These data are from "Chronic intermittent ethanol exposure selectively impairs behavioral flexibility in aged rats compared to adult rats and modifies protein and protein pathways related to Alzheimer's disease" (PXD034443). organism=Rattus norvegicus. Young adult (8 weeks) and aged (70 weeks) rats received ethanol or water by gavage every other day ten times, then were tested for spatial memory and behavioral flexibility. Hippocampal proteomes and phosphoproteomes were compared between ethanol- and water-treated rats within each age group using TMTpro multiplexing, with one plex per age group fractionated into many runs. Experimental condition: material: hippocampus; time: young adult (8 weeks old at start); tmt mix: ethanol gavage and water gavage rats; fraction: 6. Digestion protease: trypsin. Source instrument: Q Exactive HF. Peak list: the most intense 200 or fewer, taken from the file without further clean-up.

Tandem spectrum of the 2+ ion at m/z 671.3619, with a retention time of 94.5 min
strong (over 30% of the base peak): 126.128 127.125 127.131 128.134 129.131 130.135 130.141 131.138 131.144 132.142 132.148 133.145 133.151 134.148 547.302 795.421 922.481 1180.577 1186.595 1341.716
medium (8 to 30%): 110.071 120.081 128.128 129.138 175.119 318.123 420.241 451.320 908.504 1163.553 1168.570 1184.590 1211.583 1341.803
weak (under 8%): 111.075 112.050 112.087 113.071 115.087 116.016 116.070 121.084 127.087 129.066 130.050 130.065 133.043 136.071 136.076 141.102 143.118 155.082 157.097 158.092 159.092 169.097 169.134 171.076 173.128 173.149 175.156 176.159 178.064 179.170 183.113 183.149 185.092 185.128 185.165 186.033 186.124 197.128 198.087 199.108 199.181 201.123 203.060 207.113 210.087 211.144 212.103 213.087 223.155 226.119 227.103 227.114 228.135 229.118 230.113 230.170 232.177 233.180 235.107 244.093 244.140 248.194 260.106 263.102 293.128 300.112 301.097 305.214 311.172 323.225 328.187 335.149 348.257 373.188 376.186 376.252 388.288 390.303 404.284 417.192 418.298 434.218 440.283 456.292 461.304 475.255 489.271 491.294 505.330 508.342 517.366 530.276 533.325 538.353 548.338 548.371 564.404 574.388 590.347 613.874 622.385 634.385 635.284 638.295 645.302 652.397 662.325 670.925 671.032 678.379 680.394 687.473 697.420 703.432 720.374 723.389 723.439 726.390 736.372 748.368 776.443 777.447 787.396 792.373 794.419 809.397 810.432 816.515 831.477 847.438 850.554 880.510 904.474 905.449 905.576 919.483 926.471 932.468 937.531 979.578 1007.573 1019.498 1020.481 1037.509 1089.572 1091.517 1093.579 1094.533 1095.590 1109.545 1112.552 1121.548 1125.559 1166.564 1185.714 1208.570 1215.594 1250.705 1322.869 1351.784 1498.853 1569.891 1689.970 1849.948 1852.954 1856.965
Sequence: (+304.21)-DLFDLVC(+57.02)R
Match probability: 0.99
Other possibilities: none found
Elemental formula: C53[13C]7H97N13[15N]2O17S | Monoisotopic mass: 1340.7083 Da | Explained intensity: 67% | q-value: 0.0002 | Protein's organism: Rattus norvegicus | Observed mass: 1340.709 Da
Assigned peaks: 1341.72 is prec+, 547.30 is y4+, 127.13 is reporter, 126.13 is reporter, 922.48 is y7+, 130.14 is reporter, 129.13 is reporter, 131.14 is reporter, 127.13 is reporter, 131.14 is reporter, 128.13 is reporter, 130.14 is reporter, 795.42 is b4+, 133.15 is reporter, 134.15 is reporter, 132.14 is reporter, 132.15 is reporter, 133.15 is reporter, 128.13 is reporter, 129.14 is reporter, 175.12 is y1+, 908.50 is b5+, 318.12 is y2-NH3+, 120.08 is immonium F, 420.24 is b1+, 1007.57 is b6+, 305.21 is intact tag, 533.33 is b2+, 133.04 is immonium C(cam), 680.39 is b3+, 335.15 is y2+, 809.40 is y6+, 376.19 is int(LFD), 662.33 is y5+, 158.09 is y1-NH3+, 434.22 is y3+, 417.19 is y3-NH3+, 112.09 is immonium R-NH3, 645.30 is y5-NH3+, 880.51 is a5+, 652.40 is a3+, 530.28 is y4-NH3+, 979.58 is a6+, 489.27 is int(LFDL), 905.45 is y7-NH3+, 121.08 is immonium F isotope, 505.33 is a2+, 373.19 is int(LVC(+57.02)), 475.26 is int(FDLV), 328.19 is int(DLV), 792.37 is y6-NH3+, 904.47 is y7-H2O+